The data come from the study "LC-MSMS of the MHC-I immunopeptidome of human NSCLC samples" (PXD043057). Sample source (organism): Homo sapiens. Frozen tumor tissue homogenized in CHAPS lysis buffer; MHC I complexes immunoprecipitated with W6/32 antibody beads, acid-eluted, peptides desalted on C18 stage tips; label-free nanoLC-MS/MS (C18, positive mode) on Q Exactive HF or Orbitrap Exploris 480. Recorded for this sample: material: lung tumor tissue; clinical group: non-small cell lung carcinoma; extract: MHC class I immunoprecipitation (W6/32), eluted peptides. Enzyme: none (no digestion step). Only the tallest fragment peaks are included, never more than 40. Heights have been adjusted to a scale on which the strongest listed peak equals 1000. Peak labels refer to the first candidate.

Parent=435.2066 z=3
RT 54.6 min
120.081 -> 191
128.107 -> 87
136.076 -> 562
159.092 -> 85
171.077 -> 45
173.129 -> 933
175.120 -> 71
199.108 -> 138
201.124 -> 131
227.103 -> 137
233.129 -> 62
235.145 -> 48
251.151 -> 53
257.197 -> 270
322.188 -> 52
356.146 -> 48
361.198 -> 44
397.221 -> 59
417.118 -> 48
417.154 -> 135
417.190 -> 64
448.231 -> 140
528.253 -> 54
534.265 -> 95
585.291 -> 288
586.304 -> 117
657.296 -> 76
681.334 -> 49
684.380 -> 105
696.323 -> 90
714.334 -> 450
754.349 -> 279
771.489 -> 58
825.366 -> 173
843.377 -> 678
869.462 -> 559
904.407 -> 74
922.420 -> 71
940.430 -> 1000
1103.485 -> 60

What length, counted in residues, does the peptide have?
Residue count: 10.

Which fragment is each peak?
940.43 [y7]; 173.13 [a2]; 843.38 [y6]; 136.08 [immonium Y]; 714.33 [y5]; 585.29 [y4]; 825.37 [y6-H2O]; 448.23 [y3]; 199.11 [int PE-CO]; 227.10 [int PE]; 201.12 [b2]; 696.32 [y5-H2O]; 159.09 [immonium W]; 922.42 [y7-H2O]; 1103.49 [y8]; 356.15 [int PEE]; 361.20 [y2]

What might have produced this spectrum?
TVYPEEHSRW
Confidence in the match: 99%
Next best: none

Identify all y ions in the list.
y2, y3, y4, y5, y6, y7 and y8.